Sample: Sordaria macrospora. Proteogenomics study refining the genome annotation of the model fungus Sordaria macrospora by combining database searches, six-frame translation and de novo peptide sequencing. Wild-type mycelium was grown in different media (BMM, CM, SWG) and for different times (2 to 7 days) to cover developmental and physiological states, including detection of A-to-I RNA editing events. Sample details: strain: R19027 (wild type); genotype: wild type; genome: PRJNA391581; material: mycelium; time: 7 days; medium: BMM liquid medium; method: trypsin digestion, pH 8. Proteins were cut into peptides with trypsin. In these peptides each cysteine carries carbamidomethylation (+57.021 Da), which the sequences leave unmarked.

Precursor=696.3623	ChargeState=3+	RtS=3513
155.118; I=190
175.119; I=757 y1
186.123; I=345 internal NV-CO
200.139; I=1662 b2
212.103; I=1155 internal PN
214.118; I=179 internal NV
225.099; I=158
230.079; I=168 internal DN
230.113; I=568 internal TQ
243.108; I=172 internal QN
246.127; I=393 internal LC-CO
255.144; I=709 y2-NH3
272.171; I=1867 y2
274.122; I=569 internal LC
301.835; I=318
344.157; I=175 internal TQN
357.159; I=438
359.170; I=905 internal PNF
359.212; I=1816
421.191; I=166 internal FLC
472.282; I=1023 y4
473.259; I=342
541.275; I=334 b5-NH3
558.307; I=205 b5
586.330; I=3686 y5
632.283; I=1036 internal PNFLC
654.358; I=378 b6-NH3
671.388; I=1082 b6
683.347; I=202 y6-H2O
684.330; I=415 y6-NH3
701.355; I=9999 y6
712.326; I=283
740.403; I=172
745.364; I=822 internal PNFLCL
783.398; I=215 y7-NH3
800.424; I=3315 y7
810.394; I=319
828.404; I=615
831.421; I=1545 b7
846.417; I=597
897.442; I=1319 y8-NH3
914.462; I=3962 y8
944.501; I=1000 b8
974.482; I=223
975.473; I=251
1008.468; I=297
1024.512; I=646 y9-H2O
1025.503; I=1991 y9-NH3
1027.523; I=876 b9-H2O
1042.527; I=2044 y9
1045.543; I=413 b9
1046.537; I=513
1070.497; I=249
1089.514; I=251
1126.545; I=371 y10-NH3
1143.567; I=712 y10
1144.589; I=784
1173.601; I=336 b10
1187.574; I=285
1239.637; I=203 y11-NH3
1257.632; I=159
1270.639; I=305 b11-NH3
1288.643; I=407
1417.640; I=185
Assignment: AKPNFLCLTQNVDNLSPR, probability 0.99
Bonds covered: 13 of 17